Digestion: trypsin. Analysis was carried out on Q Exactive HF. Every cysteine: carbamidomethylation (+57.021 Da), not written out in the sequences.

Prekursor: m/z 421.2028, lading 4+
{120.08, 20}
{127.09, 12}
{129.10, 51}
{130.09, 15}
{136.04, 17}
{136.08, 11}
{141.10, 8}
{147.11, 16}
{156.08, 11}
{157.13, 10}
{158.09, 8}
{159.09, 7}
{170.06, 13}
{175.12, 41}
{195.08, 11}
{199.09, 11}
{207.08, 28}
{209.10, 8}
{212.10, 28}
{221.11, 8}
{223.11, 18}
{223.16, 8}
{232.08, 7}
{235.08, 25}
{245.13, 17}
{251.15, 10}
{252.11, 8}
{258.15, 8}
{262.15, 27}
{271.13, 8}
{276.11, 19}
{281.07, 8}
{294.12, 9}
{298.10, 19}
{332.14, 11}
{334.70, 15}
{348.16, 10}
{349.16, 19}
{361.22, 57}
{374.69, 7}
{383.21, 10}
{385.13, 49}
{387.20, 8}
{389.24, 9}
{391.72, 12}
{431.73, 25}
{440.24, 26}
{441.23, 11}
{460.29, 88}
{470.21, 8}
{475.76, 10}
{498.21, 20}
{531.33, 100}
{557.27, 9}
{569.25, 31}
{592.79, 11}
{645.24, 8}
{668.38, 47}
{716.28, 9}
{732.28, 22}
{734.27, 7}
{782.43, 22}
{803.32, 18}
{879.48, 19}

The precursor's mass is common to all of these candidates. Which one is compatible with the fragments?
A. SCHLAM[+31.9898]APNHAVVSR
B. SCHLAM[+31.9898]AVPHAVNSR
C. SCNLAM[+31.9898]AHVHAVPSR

Best fit: A
Matches among the b and y ions: 19 for A, 12 for B and 2 for C.

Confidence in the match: 90%
Fragment matches: 175.12: y1; 262.15: y2; 361.22: y3; 460.29: y4; 531.33: y5; 668.38: y6; 334.70: y6++; 782.43: y7; 391.72: y7++; 879.48: y8; 440.24: y8++; 475.76: y9++; 557.27: y10++; 592.79: y11++; 385.13: b3; 498.21: b4; 569.25: b5; 732.28: b6; 803.32: b7; 158.09: y1-NH3; 245.13: y2-NH3; 383.21: y7-NH3++; 431.73: y8-NH3++; 470.21: a4; 207.08: int. AM[+31.9898]-CO; 209.10: int. HA; 212.10: int. PN; 223.16: int. HL-CO; 235.08: int. AM[+31.9898]; 251.15: int. HL; 252.11: int. NH; 298.10: int. CH; 348.16: int. LAM[+31.9898]; 349.16: int. PNH